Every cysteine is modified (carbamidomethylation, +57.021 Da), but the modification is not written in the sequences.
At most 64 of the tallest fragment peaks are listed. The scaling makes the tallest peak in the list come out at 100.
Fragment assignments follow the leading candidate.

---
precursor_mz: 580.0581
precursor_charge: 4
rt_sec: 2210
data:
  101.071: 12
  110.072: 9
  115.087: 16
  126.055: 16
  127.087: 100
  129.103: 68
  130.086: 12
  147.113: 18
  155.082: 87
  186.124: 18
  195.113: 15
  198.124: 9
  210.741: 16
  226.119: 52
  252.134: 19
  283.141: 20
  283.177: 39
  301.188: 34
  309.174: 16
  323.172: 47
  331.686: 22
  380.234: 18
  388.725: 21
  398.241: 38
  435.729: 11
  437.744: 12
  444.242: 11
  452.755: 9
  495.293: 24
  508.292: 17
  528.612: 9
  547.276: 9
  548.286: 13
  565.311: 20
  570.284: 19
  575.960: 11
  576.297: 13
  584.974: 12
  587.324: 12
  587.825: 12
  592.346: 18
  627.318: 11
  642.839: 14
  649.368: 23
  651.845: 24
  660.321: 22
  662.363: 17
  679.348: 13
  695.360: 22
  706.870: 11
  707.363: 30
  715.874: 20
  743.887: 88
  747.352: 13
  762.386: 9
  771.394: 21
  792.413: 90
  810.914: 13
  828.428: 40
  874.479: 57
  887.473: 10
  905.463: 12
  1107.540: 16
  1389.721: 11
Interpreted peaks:
m/z 147.113: y1 +K
m/z 301.188: y3 +PG
m/z 398.241: y4 +P
m/z 495.293: y5 +P
m/z 592.346: y6 +P
m/z 649.368: y7 +G
m/z 874.479: y9 +PQ
m/z 437.744: y9++
m/z 587.324: y12++ +GNK
m/z 651.845: y13++ +E
m/z 715.874: y14++ +Q
m/z 828.428: y16++ +PQ
m/z 584.974: y17+++ +P
m/z 905.463: y18++ +G
m/z 155.082: b2 +PG
m/z 283.177: b3 +K
m/z 380.234: b4 +P
m/z 508.292: b5 +Q
m/z 565.311: b6 +G
m/z 662.363: b7 +P
m/z 331.686: b7++
m/z 887.473: b9 +PQ
m/z 444.242: b9++
m/z 575.960: b17+++
m/z 129.103: y1-H2O
m/z 130.086: y1-NH3
m/z 186.124: y2-H2O
m/z 642.839: y13-H2O++
m/z 706.870: y14-H2O++
m/z 707.363: y14-NH3++
m/z 771.394: y15-NH3++
m/z 548.286: b6-NH3
m/z 323.172: b7-NH3++
m/z 435.729: b9-NH3++
m/z 762.386: b15-NH3++
m/z 127.087: a2
m/z 195.113: internal PP
m/z 198.124: internal PQ-CO
m/z 226.119: internal PQ
m/z 252.134: internal GPP
m/z 283.141: internal PQG
m/z 101.071: immonium Q
m/z 576.297: b17+++ 13C
m/z 587.825: y12++ 13C
Best hit: PGKPQGPPQQEGNKPQGPPPPGK
ID confidence: 99%
Protein: Basic salivary proline-rich protein 4 (PRB4, P10163); Neutral mass: 2316.203 Da

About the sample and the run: Organism: Homo sapiens. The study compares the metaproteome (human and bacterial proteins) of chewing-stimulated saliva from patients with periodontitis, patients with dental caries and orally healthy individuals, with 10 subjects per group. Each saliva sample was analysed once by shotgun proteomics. Recorded for this sample: material: stimulated saliva; extract: LysC and trypsin digest; method: nano-LC C18 reversed phase, Q Exactive HF, top12 DDA HCD. Ions fragmented via HCD.